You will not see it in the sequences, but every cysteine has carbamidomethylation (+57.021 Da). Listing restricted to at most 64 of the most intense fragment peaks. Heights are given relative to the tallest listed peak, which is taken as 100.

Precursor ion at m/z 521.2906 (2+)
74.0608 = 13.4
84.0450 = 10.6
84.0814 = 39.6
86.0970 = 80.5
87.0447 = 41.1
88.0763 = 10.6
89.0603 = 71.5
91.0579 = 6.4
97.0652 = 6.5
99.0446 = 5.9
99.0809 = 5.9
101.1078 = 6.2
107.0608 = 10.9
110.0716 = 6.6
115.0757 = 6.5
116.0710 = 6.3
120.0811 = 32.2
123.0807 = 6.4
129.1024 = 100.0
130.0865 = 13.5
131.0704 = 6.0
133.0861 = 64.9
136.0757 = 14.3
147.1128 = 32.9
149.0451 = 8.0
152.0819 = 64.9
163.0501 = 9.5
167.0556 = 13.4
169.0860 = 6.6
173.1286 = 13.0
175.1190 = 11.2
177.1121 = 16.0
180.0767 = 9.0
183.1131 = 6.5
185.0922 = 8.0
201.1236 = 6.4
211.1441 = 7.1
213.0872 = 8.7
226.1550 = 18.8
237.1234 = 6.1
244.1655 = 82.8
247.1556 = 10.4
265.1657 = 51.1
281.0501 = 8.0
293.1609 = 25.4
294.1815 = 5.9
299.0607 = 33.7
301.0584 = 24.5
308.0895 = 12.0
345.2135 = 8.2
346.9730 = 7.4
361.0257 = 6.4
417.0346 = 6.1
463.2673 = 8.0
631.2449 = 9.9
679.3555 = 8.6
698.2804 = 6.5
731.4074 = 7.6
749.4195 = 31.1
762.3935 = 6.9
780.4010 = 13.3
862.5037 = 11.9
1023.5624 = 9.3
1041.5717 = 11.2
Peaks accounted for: 147.1128 -> y1+ +K, 244.1655 -> y2+ +P, 345.2135 -> y3+ +T, 749.4195 -> y7+, 862.5037 -> y8+ +I, 180.0767 -> b1+ +(+42.01)-H, 293.1609 -> b2+ +I, 463.2673 -> b4+ +GI, 129.1024 -> y1-H2O+, 130.0865 -> y1-NH3+, 226.1550 -> y2-H2O+, 731.4074 -> y7-H2O+, 679.3555 -> b6-H2O+, 780.4010 -> b7-H2O+, 152.0819 -> a1+, 265.1657 -> a2+, 1041.5717 -> precursor+, 173.1286 -> internal IS-CO, 183.1131 -> internal IS-H2O, 201.1236 -> internal IS, 74.0608 -> Imm-T, 84.0814 -> Imm-K-NH3, 86.0970 -> Imm-L/I, 101.1078 -> Imm-K, 110.0716 -> Imm-H, 120.0811 -> Imm-F
Likeliest peptide: (+42.01)-HIGISFTPK, probability 0.75
Observed mass: 1040.567 Da

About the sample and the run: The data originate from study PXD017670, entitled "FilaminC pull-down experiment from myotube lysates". Species in the dataset: Homo sapiens and Mus musculus. Sample conditions: strain: C2 myotubes; material: myotube lysate pull-down eluate (gel band). Proteolytic enzyme: trypsin. Data acquired on Q Exactive. These are deconvoluted peaks, so an ion of higher charge, the precursor included, can appear at its 1+ m/z.